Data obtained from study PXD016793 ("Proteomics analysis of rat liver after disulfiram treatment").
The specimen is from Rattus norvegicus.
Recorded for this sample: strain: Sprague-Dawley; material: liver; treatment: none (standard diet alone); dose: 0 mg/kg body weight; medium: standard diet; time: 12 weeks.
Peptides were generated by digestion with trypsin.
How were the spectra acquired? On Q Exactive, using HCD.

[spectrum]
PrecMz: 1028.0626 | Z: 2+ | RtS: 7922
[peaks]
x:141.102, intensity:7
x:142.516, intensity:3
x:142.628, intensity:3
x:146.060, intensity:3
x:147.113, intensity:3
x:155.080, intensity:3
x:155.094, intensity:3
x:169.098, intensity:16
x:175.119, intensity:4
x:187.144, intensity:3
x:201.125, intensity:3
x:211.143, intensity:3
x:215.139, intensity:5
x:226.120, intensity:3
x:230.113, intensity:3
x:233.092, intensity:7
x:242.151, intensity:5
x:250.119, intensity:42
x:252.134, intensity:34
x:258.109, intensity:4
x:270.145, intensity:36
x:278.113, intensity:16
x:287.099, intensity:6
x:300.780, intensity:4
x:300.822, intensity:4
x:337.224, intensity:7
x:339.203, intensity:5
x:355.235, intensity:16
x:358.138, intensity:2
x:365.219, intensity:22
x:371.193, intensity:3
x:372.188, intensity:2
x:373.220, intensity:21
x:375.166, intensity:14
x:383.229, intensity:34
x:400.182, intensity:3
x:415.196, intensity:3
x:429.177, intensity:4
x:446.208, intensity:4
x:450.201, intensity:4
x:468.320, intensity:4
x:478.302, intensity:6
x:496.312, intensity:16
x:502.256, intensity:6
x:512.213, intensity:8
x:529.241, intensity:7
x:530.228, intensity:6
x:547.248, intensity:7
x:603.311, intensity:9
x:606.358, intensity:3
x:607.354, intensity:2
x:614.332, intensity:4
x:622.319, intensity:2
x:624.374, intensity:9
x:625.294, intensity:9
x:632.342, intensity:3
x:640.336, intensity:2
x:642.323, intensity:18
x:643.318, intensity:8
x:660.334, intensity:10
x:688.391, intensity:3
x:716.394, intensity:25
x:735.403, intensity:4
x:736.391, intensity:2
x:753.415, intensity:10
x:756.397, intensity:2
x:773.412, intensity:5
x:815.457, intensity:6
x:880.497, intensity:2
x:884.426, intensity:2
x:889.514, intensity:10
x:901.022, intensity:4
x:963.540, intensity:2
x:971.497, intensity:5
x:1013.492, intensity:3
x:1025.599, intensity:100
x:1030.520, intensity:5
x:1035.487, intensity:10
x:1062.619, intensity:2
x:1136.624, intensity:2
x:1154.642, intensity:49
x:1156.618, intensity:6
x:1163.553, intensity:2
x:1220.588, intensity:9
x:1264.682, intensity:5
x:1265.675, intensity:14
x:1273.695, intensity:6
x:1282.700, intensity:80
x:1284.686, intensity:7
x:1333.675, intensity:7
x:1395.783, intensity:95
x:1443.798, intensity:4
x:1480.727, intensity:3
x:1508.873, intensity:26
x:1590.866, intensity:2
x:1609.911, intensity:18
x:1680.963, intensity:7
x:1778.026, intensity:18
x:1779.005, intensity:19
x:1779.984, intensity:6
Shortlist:
1) NYPATIIQEPLVLTEPTR [0.99]
Modifications: none | Formula: C93H151N23O29 | Calculated mass: 2054.1048 Da | Share of listed intensity explained: 77% | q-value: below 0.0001 | Protein: Dimethylglycine dehydrogenase, mitochondrial (Dmgdh, Q63342) | Taxon: Rattus norvegicus | Residues the ladder does not order: N1-Y2, P10-L11, P16-T17
Peak assignments: 141.102 [internal-PA-CO] | 169.098 [internal-PA] | 175.119 [y1+] | 187.144 [internal-TI-CO] | 211.143 [internal-PL] | 215.139 [internal-TI] | 230.113 [internal-QE-CO] | 242.151 [internal-IQ] | 250.119 [a2+] | 252.134 [internal-PAT-H2O] | 258.109 [internal-QE] | 270.145 [internal-PAT] | 278.113 [b2+] | 355.235 [internal-IIQ] | 358.138 [b3-NH3+] | 371.193 [internal-IQE] | 373.220 [y3+] | 375.166 [b3+] | 383.229 [internal-PATI] | 429.177 [b4-NH3+] | 446.208 [b4+] | 496.312 [internal-PATII] | 502.256 [y4+] | 529.241 [b5-H2O+] | 530.228 [b5-NH3+] | 547.248 [b5+] | 603.311 [y5+] | 624.374 [internal-PATIIQ] | 632.342 [a6+] | 642.323 [b6-H2O+] | 643.318 [b6-NH3+] | 660.334 [b6+] | 716.394 [y6+] | 756.397 [b7-NH3+] | 773.412 [b7+] | 815.457 [y7+] | 880.497 [y16-H2O++] | 889.514 [y16++] | 1013.492 [b9-NH3+] | 1025.599 [y9+] | 1030.520 [b9+] | 1136.624 [y10-H2O+] | 1154.642 [y10+] | 1264.682 [y11-H2O+] | 1265.675 [y11-NH3+] | 1282.700 [y11+] | 1395.783 [y12+] | 1508.873 [y13+] | 1609.911 [y14+] | 1680.963 [y15+] | 1778.026 [y16+]